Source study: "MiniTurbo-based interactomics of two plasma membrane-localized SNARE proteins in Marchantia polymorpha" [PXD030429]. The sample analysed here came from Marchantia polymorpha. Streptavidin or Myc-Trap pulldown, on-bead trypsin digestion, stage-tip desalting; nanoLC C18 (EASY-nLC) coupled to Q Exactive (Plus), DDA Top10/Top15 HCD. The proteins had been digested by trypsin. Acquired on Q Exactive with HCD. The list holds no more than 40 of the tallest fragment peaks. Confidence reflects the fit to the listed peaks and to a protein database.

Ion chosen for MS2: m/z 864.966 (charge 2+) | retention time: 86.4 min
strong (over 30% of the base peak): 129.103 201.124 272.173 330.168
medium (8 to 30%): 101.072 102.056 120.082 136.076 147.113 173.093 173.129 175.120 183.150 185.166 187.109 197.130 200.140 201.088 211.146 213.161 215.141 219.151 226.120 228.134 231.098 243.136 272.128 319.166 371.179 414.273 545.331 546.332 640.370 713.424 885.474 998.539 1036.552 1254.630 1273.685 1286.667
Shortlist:
* EAALAGAFLGDPNILEK [high]
Modified residues: none; Formula: C78H125N19O25; Calculated monoisotopic mass: 1727.9094 Da; Explained intensity: 25%; Source protein: Uncharacterized protein (AXG93_4324s1290, A0A176W1P3); Position in protein: 1078-1094; Precursor neutral mass: 1727.917 Da
Fragment ions:
y1 +K 147.113
y6 713.424
y8 +GD 885.474
y12 1273.685
b2 +EA 201.088
b3 +A 272.128
y1-H2O 129.103
a1 102.056
a2 173.093
immonium F 120.082